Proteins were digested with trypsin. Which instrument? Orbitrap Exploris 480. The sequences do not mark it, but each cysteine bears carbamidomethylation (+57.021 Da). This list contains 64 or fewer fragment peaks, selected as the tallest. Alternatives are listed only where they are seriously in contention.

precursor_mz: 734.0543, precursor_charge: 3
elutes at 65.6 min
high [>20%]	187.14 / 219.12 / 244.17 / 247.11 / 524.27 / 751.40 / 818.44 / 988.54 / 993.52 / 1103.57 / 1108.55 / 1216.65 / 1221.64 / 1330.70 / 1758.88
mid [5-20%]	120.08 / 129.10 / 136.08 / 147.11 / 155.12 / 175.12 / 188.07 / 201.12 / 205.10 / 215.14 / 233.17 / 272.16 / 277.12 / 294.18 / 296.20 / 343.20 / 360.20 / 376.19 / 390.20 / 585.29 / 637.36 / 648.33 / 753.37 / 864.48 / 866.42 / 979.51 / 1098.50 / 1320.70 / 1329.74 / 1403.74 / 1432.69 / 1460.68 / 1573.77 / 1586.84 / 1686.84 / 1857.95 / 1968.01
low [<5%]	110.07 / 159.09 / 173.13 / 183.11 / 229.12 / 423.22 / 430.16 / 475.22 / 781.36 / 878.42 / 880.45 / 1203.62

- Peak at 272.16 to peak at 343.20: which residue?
  They sit 71.04 apart, and that matches alanine (A) (residue mass 71.04).

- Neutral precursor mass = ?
  2199.141 Da, where the mass equals 3 times (m/z − 1.00728).

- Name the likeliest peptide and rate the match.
  1. TLGAVGDEQILDGLGLEESKR [99%]

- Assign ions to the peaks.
  a2 187.14, y11 1216.65, y19^2+ 993.52, y9 988.54, y10 1103.57, y16 1758.88, a3 244.17, y7 818.44, b2 215.14, b3 272.16, y17 1857.95, y12 1329.74, y14 1586.84, y1 175.12, y5 648.33, y19-H2O 1968.01, b4 343.20, internal-GDEQ 430.16